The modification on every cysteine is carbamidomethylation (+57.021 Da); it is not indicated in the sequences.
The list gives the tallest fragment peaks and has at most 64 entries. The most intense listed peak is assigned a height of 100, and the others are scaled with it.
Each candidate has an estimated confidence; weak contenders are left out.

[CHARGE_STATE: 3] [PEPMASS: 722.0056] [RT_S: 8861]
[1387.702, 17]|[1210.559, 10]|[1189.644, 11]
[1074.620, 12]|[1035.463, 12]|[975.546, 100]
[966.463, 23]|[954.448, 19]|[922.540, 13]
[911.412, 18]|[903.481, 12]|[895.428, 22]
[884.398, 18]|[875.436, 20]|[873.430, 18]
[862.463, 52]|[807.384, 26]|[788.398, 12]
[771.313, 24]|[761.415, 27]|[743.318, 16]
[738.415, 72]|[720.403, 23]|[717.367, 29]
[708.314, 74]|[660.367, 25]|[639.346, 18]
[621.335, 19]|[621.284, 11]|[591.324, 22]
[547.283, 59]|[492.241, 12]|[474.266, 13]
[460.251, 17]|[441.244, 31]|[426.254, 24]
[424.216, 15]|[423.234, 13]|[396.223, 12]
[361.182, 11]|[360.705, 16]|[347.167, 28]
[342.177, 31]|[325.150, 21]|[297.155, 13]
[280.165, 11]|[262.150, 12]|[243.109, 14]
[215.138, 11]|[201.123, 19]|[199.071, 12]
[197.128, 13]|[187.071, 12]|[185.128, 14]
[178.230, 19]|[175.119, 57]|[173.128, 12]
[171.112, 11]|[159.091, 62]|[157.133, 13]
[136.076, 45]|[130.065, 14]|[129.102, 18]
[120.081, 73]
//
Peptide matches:
- FPGFFSPMLGEFVSETESR, 90%
Modified residues: none
Theoretical neutral mass: 2162.9983 Da
Share of listed intensity explained: 20%
Protein's organism: Homo sapiens
Peptide ends: one end was not made by the enzyme
Residues the ladder does not order: F1-M8, L9-E11, T16-E17
Ions assigned: 175.119 is y1 +R, 262.150 is y2 +S, 492.241 is y4 +TE, 621.284 is y5 +E, 708.314 is y6 +S, 807.384 is y7 +V, 954.448 is y8 +F, 911.412 is b8, 1210.559 is b11 +LGE, 120.081 is F immonium

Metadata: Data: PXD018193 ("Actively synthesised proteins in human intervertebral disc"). The analysed material came from Homo sapiens. The sample: material: annulus fibrosus; treatment: ex vivo explant culture with heavy arginine and lysine in hypoxia (1% oxygen); time: 7 days; medium: arginine- and lysine-free alpha-MEM with 10% dialysed FBS, Arg6 and Lys4. Protein digestion was performed with trypsin. Setup: Orbitrap Fusion Lumos, HCD.